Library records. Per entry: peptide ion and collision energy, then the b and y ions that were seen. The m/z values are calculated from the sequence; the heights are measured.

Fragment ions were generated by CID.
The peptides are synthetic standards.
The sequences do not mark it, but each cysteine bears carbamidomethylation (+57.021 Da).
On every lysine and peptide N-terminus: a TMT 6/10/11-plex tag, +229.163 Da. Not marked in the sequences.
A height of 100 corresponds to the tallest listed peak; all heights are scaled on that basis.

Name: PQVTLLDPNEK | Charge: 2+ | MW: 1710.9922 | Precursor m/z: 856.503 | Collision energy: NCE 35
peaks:
376.276	5.0 = y(1)
455.282	4.0 = b(2)
505.318	2.0 = y(2)
554.350	6.0 = b(3)
655.398	5.0 = b(4)
716.414	100.0 = y(4)
768.482	9.0 = b(5)
831.441	7.0 = y(5)
881.566	10.0 = b(6)
944.525	5.0 = y(6)
996.593	91.0 = b(7)
1057.609	3.0 = y(7)
1158.657	7.0 = y(8)
1257.725	2.0 = y(9)
1336.731	4.0 = b(10)

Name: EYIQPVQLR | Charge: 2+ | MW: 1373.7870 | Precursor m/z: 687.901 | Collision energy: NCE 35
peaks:
288.203	1.0 = y(2)
359.213	29.0 = b(1)
416.262	3.0 = y(3)
515.330	3.0 = y(4)
522.276	40.0 = b(2)
612.383	47.0 = y(5)
635.360	38.0 = b(3)
740.441	31.0 = y(6)
763.419	100.0 = b(4)
853.525	37.0 = y(7)
860.472	4.0 = b(5)
959.540	26.0 = b(6)
1016.589	63.0 = y(8)
1087.599	21.0 = b(7)
1200.683	15.0 = b(8)

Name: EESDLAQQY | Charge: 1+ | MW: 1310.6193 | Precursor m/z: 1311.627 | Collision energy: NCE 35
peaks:
488.255	11.0 = b(2)
575.287	7.0 = b(3)
690.314	100.0 = b(4)
803.398	54.0 = b(5)
874.436	70.0 = b(6)
1002.494	79.0 = b(7)
1130.553	86.0 = b(8)

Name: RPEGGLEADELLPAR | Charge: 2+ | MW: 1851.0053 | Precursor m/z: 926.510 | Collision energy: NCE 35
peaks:
343.209	7.0 = y(3)
386.271	17.0 = b(1)
456.293	2.0 = y(4)
483.324	2.0 = b(2)
569.377	22.0 = y(5)
577.804	7.0 = b(9)++
612.367	21.0 = b(3)
642.325	12.0 = b(10)++
669.388	2.0 = b(4)
685.352	3.0 = y(13)++
698.420	100.0 = y(6)
726.410	2.0 = b(5)
733.878	2.0 = y(14)++
755.409	13.0 = b(12)++
803.936	4.0 = b(13)++
813.446	4.0 = y(7)
839.494	7.0 = b(6)
884.484	24.0 = y(8)
968.536	18.0 = b(7)
1013.526	2.0 = y(9)
1039.573	4.0 = b(8)
1126.610	2.0 = y(10)
1154.600	100.0 = b(9)
1183.632	3.0 = y(11)
1240.653	33.0 = y(12)
1283.643	17.0 = b(10)
1396.727	5.0 = b(11)
1466.749	59.0 = y(14)
1509.811	23.0 = b(12)
1677.901	9.0 = b(14)

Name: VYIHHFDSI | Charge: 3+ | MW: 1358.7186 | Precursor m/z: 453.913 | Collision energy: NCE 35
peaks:
132.102	2.0 = y(1)
219.134	8.0 = y(2)
334.161	2.0 = y(3)
371.726	10.0 = b(4)++
378.177	3.0 = y(6)++
434.719	7.0 = y(7)++
440.256	14.0 = b(5)++
481.229	1.0 = y(4)
492.302	3.0 = b(2)
513.790	7.0 = b(6)++
571.303	55.0 = b(7)++
605.386	55.0 = b(3)
614.819	100.0 = b(8)++
618.288	13.0 = y(5)
742.445	2.0 = b(4)
755.347	1.0 = y(6)

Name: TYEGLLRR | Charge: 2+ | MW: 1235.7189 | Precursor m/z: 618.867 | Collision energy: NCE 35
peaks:
175.119	9.4 = y(1)
331.220	7.6 = y(2)
494.281	7.6 = b(2)
531.811	35.8 = b(7)++
557.388	1.9 = y(4)
623.324	11.3 = b(3)
680.345	1.9 = b(4)
743.452	1.9 = y(6)
793.429	9.4 = b(5)
906.516	15.1 = y(7)
1062.615	100.0 = b(7)